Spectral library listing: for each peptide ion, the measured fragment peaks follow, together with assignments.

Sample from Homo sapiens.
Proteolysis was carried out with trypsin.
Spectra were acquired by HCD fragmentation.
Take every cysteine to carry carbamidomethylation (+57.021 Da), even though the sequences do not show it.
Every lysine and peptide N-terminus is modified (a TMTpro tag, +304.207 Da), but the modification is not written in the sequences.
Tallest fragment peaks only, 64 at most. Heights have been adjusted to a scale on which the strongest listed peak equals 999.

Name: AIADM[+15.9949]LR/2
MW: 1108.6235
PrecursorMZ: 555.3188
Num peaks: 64
120.081 19
156.113 23
158.092 130 y1-NH3
159.100 20
169.133 26
175.119 203 y1
199.144 29
200.139 25
227.839 31
229.129 38
230.170 52
233.180 22
244.165 358
271.176 48 y2-NH3
272.160 168
286.151 20
288.202 52 y2
301.161 18
305.213 52 cleaved tag
314.182 24
343.208 24
348.256 20 a1
354.213 19
371.240 263 y3-CH4SO
376.250 85 b1
414.245 24
435.237 49 y3
451.318 73
461.339 45 a2
469.239 19
488.279 85
489.334 75 b2
509.807 19
516.345 31
523.318 999 parent-CH4SO++
547.806 36
552.366 111
560.372 51 b3
647.404 52 a4
651.433 24
652.438 25
670.388 22 y6-CH4SO
675.398 229 b4
738.466 85
739.469 109
758.434 51 b5-CH4SO
816.464 27
822.435 29 b5
837.534 50
838.537 84
867.466 23
868.467 24
873.483 23
883.497 70
884.494 218
885.493 219
888.504 140
890.509 136
891.511 175
947.494 19
948.492 60
952.500 43
954.507 40
955.508 56
Conf.: 99%

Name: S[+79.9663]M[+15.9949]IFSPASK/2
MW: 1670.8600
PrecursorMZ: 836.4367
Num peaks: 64
120.080 51 immonium F
141.102 40
169.097 41
175.118 28
226.118 47
227.842 171
230.170 105
232.177 35
233.180 58
248.193 46
251.203 29
305.213 170 cleaved tag
323.224 40
374.235 137
388.288 57
392.246 29
451.319 193 y1
457.272 76
505.330 31
516.345 52
521.270 57 b2-H3PO4
538.350 131 y2
542.361 33
570.355 57
606.360 28
609.388 37 y3
618.413 69
634.355 43 b3-H3PO4
689.429 29
706.440 503 y4
717.423 66
731.497 74
746.443 34
749.398 28
755.447 915
764.453 196
778.441 67
781.421 56 b4-H3PO4
786.446 41
787.446 999 parent-H3PO4++
793.472 200 y5
796.452 191
804.432 157 parent-CH4SO++
827.430 56 parent-H2O++
832.544 63
850.442 39
868.452 74 b5-H3PO4
884.424 27
940.540 154 y6
1053.621 47 y7
1136.659 47 y8-CH4SO
1200.661 28 y8
1262.703 32
1347.760 35
1348.754 122
1349.750 165
1352.762 125
1354.765 89
1355.767 100
1412.753 77
1413.748 106
1416.759 50
1417.762 50
1418.766 69
Conf.: 99%

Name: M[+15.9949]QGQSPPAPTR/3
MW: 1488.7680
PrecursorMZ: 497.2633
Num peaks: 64
136.075 352
141.102 94
157.097 135
158.092 191 y1-NH3
175.119 825 y1
185.092 95
186.087 108
203.142 121
226.628 144
227.839 180
230.170 181
235.141 147
269.124 95
271.158 110 y5++
286.151 189
290.658 100
303.177 701
305.214 400 cleaved tag
319.168 140
319.684 291 y6++
323.224 651
356.193 199 y3-NH3
360.256 94
373.219 184 y3
388.251 150
432.219 238
444.255 158 y4
451.319 146
452.249 598 b1
464.636 535
465.779 145
469.276 93
516.308 115 b2-CH4SO
530.301 217
541.307 999 y5
573.330 97 b3-CH4SO
580.307 93 b2
580.824 119
584.798 219
594.822 267
616.383 148
618.389 94
618.892 106
621.334 94 y6-NH3
637.327 194 b3
638.360 840 y6
664.842 188
665.339 561
667.343 325
667.846 419
668.346 489
725.392 405 y7
1007.450 157
1008.450 234
1011.463 117
1013.467 139
1166.537 137
1168.534 315
1170.535 324
1174.556 123
1176.555 228
1178.560 221
1180.569 251
1182.569 271
Conf.: 99%